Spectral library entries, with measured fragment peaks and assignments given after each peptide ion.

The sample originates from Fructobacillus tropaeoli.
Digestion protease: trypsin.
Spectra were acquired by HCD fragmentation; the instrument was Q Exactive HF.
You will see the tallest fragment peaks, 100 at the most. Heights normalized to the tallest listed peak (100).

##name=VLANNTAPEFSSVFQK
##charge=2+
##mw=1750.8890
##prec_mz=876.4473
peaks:
mz:70.0658 int:10 imm P
mz:72.0815 int:56 imm V
mz:84.0814 int:7 imm K-NH3
mz:86.0970 int:50 imm L/I
mz:87.0559 int:13 imm N
mz:101.0715 int:4 imm Q
mz:120.0811 int:14 imm F
mz:129.1027 int:8 y1-H2O
mz:130.0865 int:7 y1-NH3
mz:136.0759 int:3
mz:141.0659 int:4
mz:147.1129 int:18 y1
mz:169.0607 int:4
mz:169.0969 int:6 internal AP
mz:185.1286 int:5 internal LA
mz:185.1650 int:93 a2
mz:186.0875 int:21 internal AN
mz:186.1236 int:5
mz:198.0875 int:5 internal NT-H2O
mz:212.0672 int:4
mz:213.1599 int:100 b2
mz:214.1183 int:4
mz:216.0979 int:11 internal NT
mz:227.1028 int:11 internal PE
mz:229.0935 int:20 internal NN
mz:231.1126 int:3
mz:240.1341 int:4
mz:254.1499 int:4
mz:257.1609 int:10 y2-H2O
mz:258.1446 int:14 y2-NH3
mz:259.1090 int:5 internal EF-H2O
mz:265.1546 int:11
mz:269.1245 int:7 internal NTA-H2O
mz:275.1713 int:15 y2
mz:276.1340 int:13 internal FQ
mz:277.1167 int:4 internal EF
mz:283.1040 int:7
mz:284.1967 int:26 b3
mz:287.1353 int:5 internal NTA
mz:295.1041 int:4
mz:299.1714 int:10 internal LAN
mz:300.1295 int:11 internal ANN
mz:303.7297 int:7
mz:312.1299 int:19 internal NNT-H2O
mz:313.1105 int:4
mz:330.1402 int:9 internal NNT
mz:339.1321 int:4
mz:353.2195 int:6
mz:356.1538 int:5
mz:366.1396 int:13
mz:367.1276 int:3
mz:373.1469 int:8
mz:374.1731 int:12 internal PEF
mz:383.1666 int:24
mz:384.1499 int:10
mz:391.1594 int:8
mz:398.2397 int:8 b4
mz:401.1781 int:14 internal ANNT
mz:409.1740 int:4
mz:410.1670 int:6
mz:413.2153 int:7 internal LANN
mz:422.2400 int:47 y3
mz:427.1930 int:6
mz:437.1741 int:8
mz:438.1559 int:7
mz:443.1913 int:4
mz:444.2267 int:5
mz:450.2349 int:4
mz:454.2034 int:11
mz:455.1868 int:9
mz:461.2043 int:8 internal PEFS
mz:467.2601 int:8
mz:472.2126 int:10
mz:478.2312 int:4
mz:479.2238 int:4
mz:482.2309 int:4
mz:495.2569 int:7 b5-NH3
mz:496.2518 int:5
mz:512.2834 int:5 b5
mz:521.3088 int:7 y4
mz:530.2262 int:5
mz:534.7709 int:4 y9 2+
mz:537.2325 int:4
mz:550.2805 int:5
mz:551.2572 int:5
mz:554.2559 int:4
mz:561.2639 int:4
mz:568.2844 int:5
mz:578.2932 int:11
mz:579.2823 int:6
mz:595.3223 int:4 b6-H2O
mz:596.3063 int:9 b6-NH3
mz:608.3408 int:11 y5
mz:613.3340 int:4 b6
mz:629.2940 int:7
mz:649.3328 int:4
mz:650.3190 int:5
mz:667.3433 int:7 b7-NH3
mz:695.3749 int:10 y6
mz:733.3976 int:4
ID confidence: probable

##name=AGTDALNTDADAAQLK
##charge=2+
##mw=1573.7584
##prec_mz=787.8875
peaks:
mz:70.0659 int:7
mz:72.0815 int:13
mz:74.0607 int:50 imm T
mz:84.0450 int:8 imm Q-NH3
mz:84.0814 int:15 imm K-NH3
mz:86.0970 int:79 imm L/I
mz:87.0559 int:7 imm N
mz:101.0715 int:27 a2
mz:113.0712 int:7
mz:129.0660 int:38 b2
mz:129.1023 int:29 y1-H2O
mz:130.0865 int:20 y1-NH3
mz:141.0661 int:17 internal GT-H2O
mz:143.0818 int:16 internal AA
mz:147.1130 int:54 y1
mz:155.0822 int:6
mz:157.1334 int:20 internal AL-CO
mz:159.0767 int:26 internal GT
mz:175.1194 int:7
mz:181.0618 int:7
mz:183.1128 int:9
mz:184.1078 int:24
mz:185.0922 int:12
mz:185.1287 int:24 internal AL
mz:187.0719 int:27 internal DA
mz:197.1284 int:10
mz:199.0716 int:24 internal TD-H2O
mz:200.1040 int:18 internal AQ
mz:202.1192 int:7 a3
mz:212.1028 int:23 b3-H2O
mz:212.3812 int:39
mz:212.4070 int:11
mz:216.0979 int:10 internal NT
mz:217.0818 int:36 internal TD
mz:228.1342 int:9 internal LN
mz:230.1134 int:38 b3
mz:242.1867 int:7 y2-H2O
mz:243.0968 int:6
mz:256.0930 int:30 internal GTD-H2O
mz:256.1290 int:11
mz:256.1642 int:7
mz:258.1078 int:16 internal ADA
mz:260.1967 int:50 y2
mz:270.1080 int:22 internal TDA-H2O
mz:271.1402 int:10 internal AAQ
mz:274.1032 int:34 internal GTD
mz:281.1245 int:7
mz:288.1188 int:44 internal TDA
mz:299.1353 int:25
mz:299.1701 int:6 internal ALN
mz:300.1188 int:9
mz:300.1558 int:22 internal DAL
mz:301.1140 int:9
mz:303.7464 int:10
mz:309.1197 int:8
mz:313.1882 int:6 internal AQL
mz:315.1305 int:12
mz:317.1452 int:11 a4
mz:327.1293 int:92 b4-H2O
mz:345.1404 int:100 b4
mz:345.2146 int:11
mz:353.1457 int:11
mz:355.1958 int:8
mz:370.1714 int:47
mz:370.2454 int:17 y3-H2O
mz:371.1519 int:36
mz:371.2311 int:25 y3-NH3
mz:373.1376 int:7 internal DADA
mz:380.1569 int:11
mz:386.1674 int:7 internal DAAQ
mz:388.1832 int:29 a5
mz:388.2552 int:42 y3
mz:394.2083 int:7
mz:398.1668 int:91 b5-H2O
mz:401.2044 int:8 internal TDAL
mz:412.2211 int:15
mz:413.2019 int:34
mz:414.2002 int:7 internal DALN
mz:416.1772 int:87 b5
mz:422.2039 int:10
mz:428.2205 int:6
mz:430.2299 int:10
mz:440.2137 int:19
mz:444.1701 int:7
mz:457.2009 int:6
mz:458.2241 int:16 y9-NH3 2+
mz:459.2934 int:49 y4
mz:468.1745 int:7
mz:483.2570 int:27
mz:484.2420 int:27
mz:501.2683 int:26 a6
mz:511.2505 int:41 b6-H2O
mz:513.1917 int:6
mz:529.2613 int:16 b6
mz:530.3311 int:59 y5
mz:573.3126 int:10
mz:645.3569 int:25 y6
mz:716.3940 int:25 y7
mz:831.4191 int:11 y8
mz:932.4633 int:7 y9
ID confidence: secure